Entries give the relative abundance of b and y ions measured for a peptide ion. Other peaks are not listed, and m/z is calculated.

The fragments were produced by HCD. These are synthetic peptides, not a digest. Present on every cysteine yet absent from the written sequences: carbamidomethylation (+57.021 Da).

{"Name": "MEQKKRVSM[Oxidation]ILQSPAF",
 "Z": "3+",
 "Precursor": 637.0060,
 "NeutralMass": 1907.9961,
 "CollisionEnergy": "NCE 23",
 "ions": [
  {"mz": 166.09, "intensity": 390, "assignment": "y1"},
  {"mz": 237.12, "intensity": 27, "assignment": "y2"},
  {"mz": 334.18, "intensity": 420, "assignment": "y3"},
  {"mz": 421.21, "intensity": 139, "assignment": "y4"},
  {"mz": 624.33, "intensity": 55, "assignment": "b10^2"},
  {"mz": 662.35, "intensity": 16, "assignment": "y6"},
  {"mz": 680.88, "intensity": 79, "assignment": "b11^2"},
  {"mz": 744.90, "intensity": 309, "assignment": "b12^2"},
  {"mz": 788.42, "intensity": 999, "assignment": "b13^2"},
  {"mz": 801.44, "intensity": 15, "assignment": "b6"},
  {"mz": 836.95, "intensity": 19, "assignment": "b14^2"},
  {"mz": 872.47, "intensity": 750, "assignment": "b15^2"}
]}

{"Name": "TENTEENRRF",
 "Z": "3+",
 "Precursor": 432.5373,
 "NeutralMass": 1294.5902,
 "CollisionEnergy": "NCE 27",
 "ions": [
  {"mz": 166.09, "intensity": 1, "assignment": "y1"},
  {"mz": 231.10, "intensity": 96, "assignment": "b2"},
  {"mz": 296.67, "intensity": 36, "assignment": "y4^2"},
  {"mz": 322.19, "intensity": 3, "assignment": "y2"},
  {"mz": 345.14, "intensity": 4, "assignment": "b3"},
  {"mz": 361.19, "intensity": 23, "assignment": "y5^2"},
  {"mz": 425.71, "intensity": 28, "assignment": "y6^2"},
  {"mz": 446.19, "intensity": 2, "assignment": "b4"},
  {"mz": 476.24, "intensity": 115, "assignment": "y7^2"},
  {"mz": 533.26, "intensity": 999, "assignment": "y8^2"},
  {"mz": 592.33, "intensity": 3, "assignment": "y4"},
  {"mz": 597.78, "intensity": 396, "assignment": "y9^2"}
]}

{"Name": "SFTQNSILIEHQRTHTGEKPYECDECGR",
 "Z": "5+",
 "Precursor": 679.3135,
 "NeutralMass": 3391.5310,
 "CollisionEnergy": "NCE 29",
 "ions": [
  {"mz": 175.12, "intensity": 104, "assignment": "y1"},
  {"mz": 232.14, "intensity": 47, "assignment": "y2"},
  {"mz": 235.11, "intensity": 813, "assignment": "b2"},
  {"mz": 336.16, "intensity": 165, "assignment": "b3"},
  {"mz": 392.17, "intensity": 113, "assignment": "y3"},
  {"mz": 521.21, "intensity": 257, "assignment": "y4"},
  {"mz": 593.22, "intensity": 259, "assignment": "y9^2"},
  {"mz": 636.24, "intensity": 141, "assignment": "y5"},
  {"mz": 753.99, "intensity": 488, "assignment": "y18^3"},
  {"mz": 797.01, "intensity": 635, "assignment": "y19^3"},
  {"mz": 800.82, "intensity": 134, "assignment": "y13^2"},
  {"mz": 834.70, "intensity": 551, "assignment": "y20^3"},
  {"mz": 872.40, "intensity": 999, "assignment": "y21^3"},
  {"mz": 910.09, "intensity": 248, "assignment": "y22^3"},
  {"mz": 925.31, "intensity": 154, "assignment": "y7"},
  {"mz": 939.10, "intensity": 327, "assignment": "y23^3"},
  {"mz": 977.12, "intensity": 784, "assignment": "y24^3"},
  {"mz": 1185.43, "intensity": 375, "assignment": "y9"}
]}

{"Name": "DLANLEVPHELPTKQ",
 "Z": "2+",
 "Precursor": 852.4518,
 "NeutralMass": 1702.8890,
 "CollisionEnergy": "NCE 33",
 "ions": [
  {"mz": 147.08, "intensity": 294, "assignment": "y1"},
  {"mz": 229.12, "intensity": 976, "assignment": "b2"},
  {"mz": 275.17, "intensity": 359, "assignment": "y2"},
  {"mz": 300.16, "intensity": 480, "assignment": "b3"},
  {"mz": 376.22, "intensity": 89, "assignment": "y3"},
  {"mz": 414.20, "intensity": 476, "assignment": "b4"},
  {"mz": 426.73, "intensity": 22, "assignment": "y7^2"},
  {"mz": 473.27, "intensity": 901, "assignment": "y4"},
  {"mz": 475.26, "intensity": 102, "assignment": "y8^2"},
  {"mz": 524.79, "intensity": 19, "assignment": "y9^2"},
  {"mz": 527.28, "intensity": 357, "assignment": "b5"},
  {"mz": 586.36, "intensity": 316, "assignment": "y5"},
  {"mz": 616.32, "intensity": 26, "assignment": "b11^2"},
  {"mz": 645.86, "intensity": 25, "assignment": "y11^2"},
  {"mz": 656.33, "intensity": 140, "assignment": "b6"},
  {"mz": 702.88, "intensity": 44, "assignment": "y12^2"},
  {"mz": 715.40, "intensity": 106, "assignment": "y6"},
  {"mz": 755.39, "intensity": 50, "assignment": "b7"},
  {"mz": 852.45, "intensity": 331, "assignment": "b8"},
  {"mz": 852.46, "intensity": 331, "assignment": "y7"},
  {"mz": 949.51, "intensity": 999, "assignment": "y8"},
  {"mz": 989.51, "intensity": 37, "assignment": "b9"},
  {"mz": 1048.58, "intensity": 195, "assignment": "y9"},
  {"mz": 1118.55, "intensity": 92, "assignment": "b10"},
  {"mz": 1177.62, "intensity": 219, "assignment": "y10"},
  {"mz": 1231.63, "intensity": 83, "assignment": "b11"},
  {"mz": 1290.71, "intensity": 88, "assignment": "y11"},
  {"mz": 1404.75, "intensity": 52, "assignment": "y12"},
  {"mz": 1475.79, "intensity": 20, "assignment": "y13"}
]}

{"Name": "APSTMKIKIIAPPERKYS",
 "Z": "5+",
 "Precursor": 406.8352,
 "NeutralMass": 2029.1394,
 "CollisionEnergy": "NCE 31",
 "ions": [
  {"mz": 106.05, "intensity": 49, "assignment": "y1"},
  {"mz": 169.10, "intensity": 57, "assignment": "b2"},
  {"mz": 199.11, "intensity": 8, "assignment": "y3^2"},
  {"mz": 256.13, "intensity": 3, "assignment": "b3"},
  {"mz": 269.11, "intensity": 23, "assignment": "y2"},
  {"mz": 277.16, "intensity": 32, "assignment": "y4^2"},
  {"mz": 286.50, "intensity": 3, "assignment": "b8^3"},
  {"mz": 292.82, "intensity": 23, "assignment": "y7^3"},
  {"mz": 357.18, "intensity": 8, "assignment": "b4"},
  {"mz": 361.89, "intensity": 7, "assignment": "b10^3"},
  {"mz": 390.21, "intensity": 227, "assignment": "y6^2"},
  {"mz": 391.89, "intensity": 3, "assignment": "y10^3"},
  {"mz": 397.21, "intensity": 7, "assignment": "y3"},
  {"mz": 429.25, "intensity": 31, "assignment": "b8^2"},
  {"mz": 434.59, "intensity": 26, "assignment": "y11^3"},
  {"mz": 438.73, "intensity": 999, "assignment": "y7^2"},
  {"mz": 450.27, "intensity": 82, "assignment": "b13^3"},
  {"mz": 472.29, "intensity": 22, "assignment": "y12^3"},
  {"mz": 474.25, "intensity": 195, "assignment": "y8^2"},
  {"mz": 485.79, "intensity": 41, "assignment": "b9^2"},
  {"mz": 514.98, "intensity": 14, "assignment": "y13^3"},
  {"mz": 530.79, "intensity": 44, "assignment": "y9^2"},
  {"mz": 542.33, "intensity": 67, "assignment": "b10^2"},
  {"mz": 553.31, "intensity": 38, "assignment": "y4"},
  {"mz": 558.66, "intensity": 29, "assignment": "y14^3"},
  {"mz": 587.33, "intensity": 44, "assignment": "y10^2"},
  {"mz": 592.35, "intensity": 36, "assignment": "y15^3"},
  {"mz": 621.36, "intensity": 68, "assignment": "y16^3"},
  {"mz": 642.37, "intensity": 8, "assignment": "b17^3"},
  {"mz": 651.38, "intensity": 32, "assignment": "y11^2"},
  {"mz": 682.35, "intensity": 44, "assignment": "y5"},
  {"mz": 707.92, "intensity": 12, "assignment": "y12^2"},
  {"mz": 771.97, "intensity": 16, "assignment": "y13^2"},
  {"mz": 779.40, "intensity": 408, "assignment": "y6"},
  {"mz": 837.49, "intensity": 7, "assignment": "y14^2"},
  {"mz": 857.49, "intensity": 5, "assignment": "b8"},
  {"mz": 876.46, "intensity": 250, "assignment": "y7"},
  {"mz": 947.49, "intensity": 86, "assignment": "y8"},
  {"mz": 970.58, "intensity": 8, "assignment": "b9"},
  {"mz": 1060.58, "intensity": 30, "assignment": "y9"},
  {"mz": 1173.66, "intensity": 7, "assignment": "y10"}
]}

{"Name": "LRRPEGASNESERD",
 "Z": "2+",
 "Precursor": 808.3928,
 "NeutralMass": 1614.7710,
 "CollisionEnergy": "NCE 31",
 "ions": [
  {"mz": 270.19, "intensity": 43, "assignment": "b2"},
  {"mz": 290.15, "intensity": 130, "assignment": "y2"},
  {"mz": 426.29, "intensity": 131, "assignment": "b3"},
  {"mz": 506.22, "intensity": 120, "assignment": "y4"},
  {"mz": 652.39, "intensity": 126, "assignment": "b5"},
  {"mz": 663.82, "intensity": 47, "assignment": "b12^2"},
  {"mz": 673.80, "intensity": 104, "assignment": "y12^2"},
  {"mz": 741.87, "intensity": 999, "assignment": "b13^2"},
  {"mz": 964.40, "intensity": 118, "assignment": "y9"},
  {"mz": 1110.57, "intensity": 56, "assignment": "b10"},
  {"mz": 1190.49, "intensity": 184, "assignment": "y11"},
  {"mz": 1326.64, "intensity": 46, "assignment": "b12"}
]}

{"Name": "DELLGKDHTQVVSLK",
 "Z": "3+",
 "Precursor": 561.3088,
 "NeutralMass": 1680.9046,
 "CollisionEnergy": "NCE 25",
 "ions": [
  {"mz": 147.11, "intensity": 207, "assignment": "y1"},
  {"mz": 245.08, "intensity": 636, "assignment": "b2"},
  {"mz": 260.20, "intensity": 30, "assignment": "y2"},
  {"mz": 347.23, "intensity": 53, "assignment": "y3"},
  {"mz": 358.16, "intensity": 390, "assignment": "b3"},
  {"mz": 387.74, "intensity": 76, "assignment": "y7^2"},
  {"mz": 446.30, "intensity": 36, "assignment": "y4"},
  {"mz": 454.73, "intensity": 126, "assignment": "b8^2"},
  {"mz": 471.24, "intensity": 88, "assignment": "b4"},
  {"mz": 505.25, "intensity": 139, "assignment": "b9^2"},
  {"mz": 513.78, "intensity": 51, "assignment": "y9^2"},
  {"mz": 545.37, "intensity": 51, "assignment": "y5"},
  {"mz": 569.28, "intensity": 65, "assignment": "b10^2"},
  {"mz": 577.83, "intensity": 49, "assignment": "y10^2"},
  {"mz": 606.34, "intensity": 842, "assignment": "y11^2"},
  {"mz": 618.81, "intensity": 83, "assignment": "b11^2"},
  {"mz": 662.88, "intensity": 999, "assignment": "y12^2"},
  {"mz": 673.42, "intensity": 61, "assignment": "y6"},
  {"mz": 719.42, "intensity": 687, "assignment": "y13^2"},
  {"mz": 774.47, "intensity": 54, "assignment": "y7"},
  {"mz": 908.45, "intensity": 56, "assignment": "b8"}
]}

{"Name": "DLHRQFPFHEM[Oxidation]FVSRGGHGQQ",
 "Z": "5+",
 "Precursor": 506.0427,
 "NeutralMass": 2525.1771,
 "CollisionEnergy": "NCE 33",
 "ions": [
  {"mz": 147.08, "intensity": 999, "assignment": "y1"},
  {"mz": 229.12, "intensity": 100, "assignment": "b2"},
  {"mz": 235.11, "intensity": 57, "assignment": "y4^2"},
  {"mz": 261.64, "intensity": 75, "assignment": "b4^2"},
  {"mz": 275.14, "intensity": 17, "assignment": "y2"},
  {"mz": 276.14, "intensity": 9, "assignment": "y8^3"},
  {"mz": 325.67, "intensity": 179, "assignment": "b5^2"},
  {"mz": 332.16, "intensity": 12, "assignment": "y3"},
  {"mz": 366.18, "intensity": 72, "assignment": "b3"},
  {"mz": 393.53, "intensity": 35, "assignment": "b9^3"},
  {"mz": 399.21, "intensity": 250, "assignment": "b6^2"},
  {"mz": 413.70, "intensity": 17, "assignment": "y8^2"},
  {"mz": 436.55, "intensity": 79, "assignment": "b10^3"},
  {"mz": 447.73, "intensity": 99, "assignment": "b7^2"},
  {"mz": 463.23, "intensity": 38, "assignment": "y9^2"},
  {"mz": 469.22, "intensity": 39, "assignment": "y4"},
  {"mz": 485.56, "intensity": 37, "assignment": "b11^3"},
  {"mz": 495.89, "intensity": 19, "assignment": "y13^3"},
  {"mz": 521.27, "intensity": 133, "assignment": "b8^2"},
  {"mz": 522.28, "intensity": 92, "assignment": "b4"},
  {"mz": 536.77, "intensity": 76, "assignment": "y10^2"},
  {"mz": 577.27, "intensity": 34, "assignment": "y15^3"},
  {"mz": 589.80, "intensity": 98, "assignment": "b9^2"},
  {"mz": 650.34, "intensity": 52, "assignment": "b5"},
  {"mz": 654.32, "intensity": 72, "assignment": "b10^2"},
  {"mz": 686.66, "intensity": 68, "assignment": "b17^3"},
  {"mz": 727.84, "intensity": 29, "assignment": "b11^2"},
  {"mz": 732.35, "intensity": 35, "assignment": "b18^3"},
  {"mz": 751.36, "intensity": 74, "assignment": "b19^3"},
  {"mz": 797.41, "intensity": 68, "assignment": "b6"},
  {"mz": 1041.53, "intensity": 45, "assignment": "b8"}
]}

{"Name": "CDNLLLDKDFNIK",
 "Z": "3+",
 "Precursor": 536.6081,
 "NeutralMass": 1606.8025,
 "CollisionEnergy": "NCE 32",
 "ions": [
  {"mz": 147.11, "intensity": 962, "assignment": "y1"},
  {"mz": 260.20, "intensity": 304, "assignment": "y2"},
  {"mz": 261.16, "intensity": 74, "assignment": "y4^2"},
  {"mz": 276.06, "intensity": 537, "assignment": "b2"},
  {"mz": 374.24, "intensity": 158, "assignment": "y3"},
  {"mz": 382.72, "intensity": 424, "assignment": "y6^2"},
  {"mz": 390.11, "intensity": 614, "assignment": "b3"},
  {"mz": 440.23, "intensity": 555, "assignment": "y7^2"},
  {"mz": 496.77, "intensity": 961, "assignment": "y8^2"},
  {"mz": 503.19, "intensity": 781, "assignment": "b4"},
  {"mz": 521.31, "intensity": 473, "assignment": "y4"},
  {"mz": 553.32, "intensity": 999, "assignment": "y9^2"},
  {"mz": 609.86, "intensity": 389, "assignment": "y10^2"},
  {"mz": 616.28, "intensity": 254, "assignment": "b5"},
  {"mz": 636.34, "intensity": 775, "assignment": "y5"},
  {"mz": 666.88, "intensity": 453, "assignment": "y11^2"},
  {"mz": 674.81, "intensity": 40, "assignment": "b11^2"},
  {"mz": 724.39, "intensity": 742, "assignment": "y12^2"},
  {"mz": 764.43, "intensity": 470, "assignment": "y6"},
  {"mz": 879.46, "intensity": 968, "assignment": "y7"},
  {"mz": 992.54, "intensity": 660, "assignment": "y8"},
  {"mz": 1105.63, "intensity": 217, "assignment": "y9"}
]}

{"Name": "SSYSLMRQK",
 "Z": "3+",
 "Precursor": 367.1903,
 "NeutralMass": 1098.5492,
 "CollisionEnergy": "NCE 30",
 "ions": [
  {"mz": 147.11, "intensity": 530, "assignment": "y1"},
  {"mz": 175.07, "intensity": 218, "assignment": "b2"},
  {"mz": 216.14, "intensity": 26, "assignment": "y3^2"},
  {"mz": 281.66, "intensity": 23, "assignment": "y4^2"},
  {"mz": 338.13, "intensity": 53, "assignment": "b3"},
  {"mz": 338.20, "intensity": 186, "assignment": "y5^2"},
  {"mz": 381.72, "intensity": 424, "assignment": "y6^2"},
  {"mz": 431.27, "intensity": 133, "assignment": "y3"},
  {"mz": 463.25, "intensity": 180, "assignment": "y7^2"},
  {"mz": 506.77, "intensity": 67, "assignment": "y8^2"},
  {"mz": 562.31, "intensity": 684, "assignment": "y4"},
  {"mz": 675.40, "intensity": 505, "assignment": "y5"},
  {"mz": 762.43, "intensity": 999, "assignment": "y6"}
]}

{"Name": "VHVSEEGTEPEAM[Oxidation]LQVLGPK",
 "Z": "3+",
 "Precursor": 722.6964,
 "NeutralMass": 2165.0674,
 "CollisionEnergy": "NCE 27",
 "ions": [
  {"mz": 147.11, "intensity": 129, "assignment": "y1"},
  {"mz": 237.13, "intensity": 97, "assignment": "b2"},
  {"mz": 244.17, "intensity": 48, "assignment": "y2"},
  {"mz": 301.19, "intensity": 162, "assignment": "y3"},
  {"mz": 336.20, "intensity": 62, "assignment": "b3"},
  {"mz": 414.27, "intensity": 59, "assignment": "y4"},
  {"mz": 451.26, "intensity": 40, "assignment": "y8^2"},
  {"mz": 486.78, "intensity": 54, "assignment": "y9^2"},
  {"mz": 513.34, "intensity": 70, "assignment": "y5"},
  {"mz": 597.77, "intensity": 66, "assignment": "b11^2"},
  {"mz": 599.83, "intensity": 999, "assignment": "y11^2"},
  {"mz": 633.29, "intensity": 31, "assignment": "b12^2"},
  {"mz": 641.40, "intensity": 140, "assignment": "y6"},
  {"mz": 681.32, "intensity": 67, "assignment": "b6"},
  {"mz": 706.80, "intensity": 40, "assignment": "b13^2"},
  {"mz": 738.34, "intensity": 101, "assignment": "b7"},
  {"mz": 754.48, "intensity": 148, "assignment": "y7"},
  {"mz": 839.39, "intensity": 118, "assignment": "b8"},
  {"mz": 901.52, "intensity": 130, "assignment": "y8"},
  {"mz": 968.43, "intensity": 411, "assignment": "b9"},
  {"mz": 972.55, "intensity": 179, "assignment": "y9"},
  {"mz": 1101.60, "intensity": 57, "assignment": "y10"},
  {"mz": 1198.65, "intensity": 191, "assignment": "y11"},
  {"mz": 1265.56, "intensity": 29, "assignment": "b12"}
]}